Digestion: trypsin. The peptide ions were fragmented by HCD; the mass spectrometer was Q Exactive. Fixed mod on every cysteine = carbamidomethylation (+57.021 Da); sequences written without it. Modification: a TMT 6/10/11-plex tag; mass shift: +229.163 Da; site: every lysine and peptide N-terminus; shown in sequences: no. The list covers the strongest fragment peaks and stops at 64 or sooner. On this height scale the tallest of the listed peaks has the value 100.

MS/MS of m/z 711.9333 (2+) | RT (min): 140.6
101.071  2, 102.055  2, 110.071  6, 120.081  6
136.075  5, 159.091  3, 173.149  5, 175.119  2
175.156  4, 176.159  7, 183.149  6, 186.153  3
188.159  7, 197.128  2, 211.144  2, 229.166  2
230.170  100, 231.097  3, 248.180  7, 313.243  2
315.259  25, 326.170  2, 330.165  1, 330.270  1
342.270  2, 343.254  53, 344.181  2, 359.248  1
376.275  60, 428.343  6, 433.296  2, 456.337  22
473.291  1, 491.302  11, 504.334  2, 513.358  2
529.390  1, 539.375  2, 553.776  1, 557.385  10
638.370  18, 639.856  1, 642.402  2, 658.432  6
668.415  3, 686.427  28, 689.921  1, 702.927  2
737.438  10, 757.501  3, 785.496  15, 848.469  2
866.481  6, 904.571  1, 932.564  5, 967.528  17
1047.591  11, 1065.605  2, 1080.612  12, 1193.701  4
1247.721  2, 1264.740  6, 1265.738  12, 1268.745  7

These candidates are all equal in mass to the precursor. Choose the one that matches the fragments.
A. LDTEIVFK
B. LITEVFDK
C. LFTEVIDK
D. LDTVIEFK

The peptide is LITEVFDK (B). Totals of matched b and y ions: 4 for A, 14 for B, 6 for C and 4 for D.

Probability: 99%
Peaks accounted for:
ion	m/z
y1	376.275
y2	491.302
y3	638.370
y4	737.438
y5	866.481
y6	967.528
y7	1080.612
b1	343.254
b2	456.337
b3	557.385
b4	686.427
b5	785.496
b6	932.564
b7	1047.591
y1-NH3	359.248
y2-H2O	473.291
y5-H2O	848.469
b3-H2O	539.375
b4-H2O	668.415
a1	315.259
a2	428.343
a3	529.390
a4	658.432
a5	757.501
a6	904.571
p-H2O^2	702.927
internal TE	231.097
internal ITE-H2O	326.170
internal TEV	330.165
internal ITE	344.181
imm(E)	102.055
imm(F)	120.081
tag ion	230.170